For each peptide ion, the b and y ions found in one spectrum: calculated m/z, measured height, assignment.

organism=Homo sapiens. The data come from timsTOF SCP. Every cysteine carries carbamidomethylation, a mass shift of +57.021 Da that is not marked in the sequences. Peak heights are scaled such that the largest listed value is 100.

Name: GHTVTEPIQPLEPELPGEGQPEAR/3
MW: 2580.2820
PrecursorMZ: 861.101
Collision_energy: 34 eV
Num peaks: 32
375.20 17 y3
418.22 66 b8^2
470.73 74 y9^2
472.25 47 y4
482.25 46 b9^2
496.25 25 b5
527.27 93 y10^2
530.77 69 b10^2
587.32 20 b11^2
600.31 10 y5
625.29 22 b6
640.32 100 y12^2
651.84 36 b12^2
657.33 36 y6
704.84 29 y13^2
722.35 26 b7
764.89 33 b14^2
786.37 13 y7
809.91 72 y15^2
821.43 46 b15^2
835.43 47 b8
843.40 9 y8
869.95 38 b16^2
873.94 34 y16^2
940.45 60 y9
963.49 95 b9
1053.53 16 y10
1055.53 10 b20^2
1094.05 14 y20^2
1173.63 24 b11
1279.63 18 y12
1302.67 23 b12

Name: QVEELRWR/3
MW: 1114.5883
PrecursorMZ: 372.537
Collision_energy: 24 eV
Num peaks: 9
259.15 67 y3^2
315.70 100 y4^2
357.18 56 b3
361.20 40 y2
380.22 56 y5^2
444.74 83 y6^2
471.25 64 b7^2
494.27 50 y7^2
517.30 79 y3

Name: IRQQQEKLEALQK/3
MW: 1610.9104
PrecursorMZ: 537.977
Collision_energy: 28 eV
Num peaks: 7
459.29 66 y4
526.31 36 b4
588.34 26 y5
654.37 60 b5
669.38 100 b11^2
671.87 95 y11^2
783.41 63 b6

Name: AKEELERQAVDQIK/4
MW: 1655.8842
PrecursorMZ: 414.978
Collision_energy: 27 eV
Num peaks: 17
260.20 67 y2
329.18 35 b3
428.73 53 b7^2
458.22 26 b4
492.76 57 b8^2
503.28 100 y4
528.28 62 b9^2
543.80 56 y9^2
571.31 26 b5
600.34 32 y10^2
602.35 5 y5
699.35 25 b12^2
700.35 30 b6
801.45 35 y7
856.45 21 b7
984.51 40 b8
1055.55 30 b9

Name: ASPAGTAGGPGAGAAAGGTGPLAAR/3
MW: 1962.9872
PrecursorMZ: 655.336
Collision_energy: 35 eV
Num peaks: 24
246.16 43 y2
317.19 71 y3
327.17 20 b4
384.19 21 b5
430.28 66 y4
435.74 16 y10^2
485.24 61 b6
527.33 52 y5
556.27 53 b7
584.35 90 y6
613.29 40 b8
647.85 83 y16^2
670.32 33 b9
676.36 67 y17^2
685.40 77 y7
742.42 57 y8
799.44 100 y9
854.94 57 y22^2
870.48 39 y10
895.43 28 b12
941.52 73 y11
952.45 33 b13
1023.49 39 b14
1069.57 43 y13

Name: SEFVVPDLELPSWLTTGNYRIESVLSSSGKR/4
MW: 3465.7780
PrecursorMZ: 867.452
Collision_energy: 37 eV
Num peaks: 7
364.15 100 b3
463.22 83 b4
534.30 48 y5
562.29 72 b5
621.33 46 y6
927.99 88 y17^2
1169.61 62 y21^2

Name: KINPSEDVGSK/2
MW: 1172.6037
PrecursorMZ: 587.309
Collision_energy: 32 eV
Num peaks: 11
234.14 15 y2
291.17 42 y3
356.23 21 b3
390.23 100 y4
505.26 66 y5
634.30 51 y6
784.38 35 b7
818.39 22 y8
932.43 22 y9
940.47 11 b9
1045.52 17 y10

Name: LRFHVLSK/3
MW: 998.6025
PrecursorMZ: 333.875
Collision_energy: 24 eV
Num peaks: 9
209.13 75 b3^2
234.14 42 y2
270.19 88 b2
277.66 100 b4^2
347.23 75 y3
383.74 87 b6^2
554.32 65 b4
583.36 71 y5
653.39 53 b5

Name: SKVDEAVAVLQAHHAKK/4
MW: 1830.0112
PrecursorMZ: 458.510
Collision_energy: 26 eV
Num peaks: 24
275.21 45 y2
315.66 37 b6^2
346.20 28 y6^2
346.24 39 y3
410.23 49 y7^2
430.23 69 b4
450.25 27 b9^2
466.77 70 y8^2
483.30 61 y4
516.31 100 y9^2
551.83 32 y10^2
559.27 51 b5
570.82 61 b11^2
601.36 30 y11^2
620.36 24 y5
630.31 63 b6
636.88 47 y12^2
691.40 27 y6
729.38 20 b7
743.39 19 b14^2
800.41 27 b8
819.46 19 y7
899.48 36 b9
932.54 14 y8

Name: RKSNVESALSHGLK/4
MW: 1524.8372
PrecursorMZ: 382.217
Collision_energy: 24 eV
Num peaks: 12
271.16 94 y5^2
317.22 34 y3
363.22 100 y7^2
372.24 39 b3
406.73 92 y8^2
454.28 54 y4
486.28 66 b4
493.27 85 b9^2
520.79 12 y10^2
541.31 77 y5
654.39 46 y6
725.43 54 y7

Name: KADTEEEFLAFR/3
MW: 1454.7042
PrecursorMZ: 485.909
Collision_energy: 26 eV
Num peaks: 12
322.19 58 y2
393.22 70 y3
416.21 75 b4
456.23 100 y7^2
506.31 73 y4
545.26 59 b5
571.28 73 y9^2
653.38 33 y5
674.30 49 b6
782.42 51 y6
803.34 80 b7
950.41 74 b8

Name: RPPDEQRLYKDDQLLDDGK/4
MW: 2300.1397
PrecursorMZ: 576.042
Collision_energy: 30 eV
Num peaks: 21
204.13 35 y2
319.16 31 y3
434.19 51 y4
440.23 35 b7^2
452.22 24 y8^2
466.24 61 b4
496.77 49 b8^2
547.27 58 y5
578.30 84 b9^2
595.28 24 b5
642.35 49 b10^2
655.32 50 y11^2
660.36 100 y6
699.86 50 b11^2
711.86 38 y12^2
723.34 35 b6
757.37 68 b12^2
788.41 5 y7
821.40 60 b13^2
877.94 39 b14^2
934.49 69 b15^2

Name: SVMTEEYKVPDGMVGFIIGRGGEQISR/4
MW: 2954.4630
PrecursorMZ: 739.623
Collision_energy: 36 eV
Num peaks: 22
318.15 35 b3
419.20 68 b4
451.74 47 y8^2
480.25 65 y9^2
503.29 37 y4
534.26 66 b9^2
536.80 64 y10^2
548.24 37 b5
666.87 42 y12^2
677.28 38 b6
695.38 50 y13^2
744.92 100 y14^2
746.38 20 y7
783.86 67 b14^2
838.95 11 y16^2
896.46 46 y17^2
944.99 99 y18^2
968.44 40 b8
994.52 55 y19^2
1058.57 39 y20^2
1067.51 36 b9
1279.59 30 b11

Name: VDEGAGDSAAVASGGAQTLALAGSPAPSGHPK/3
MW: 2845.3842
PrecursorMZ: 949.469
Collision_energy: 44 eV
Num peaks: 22
401.17 58 b4
472.20 63 b5
529.23 42 b6
559.80 74 y12^2
622.33 72 y6
644.25 40 b7
693.37 7 y7
731.28 56 b8
766.41 65 y16^2
790.42 49 y8
802.32 42 b9
858.96 69 y19^2
873.36 42 b10
877.45 100 y9
902.47 64 y20^2
934.47 32 y10
937.99 50 y21^2
972.43 32 b11
987.52 63 y22^2
1005.51 30 y11
1043.46 75 b12
1118.60 58 y12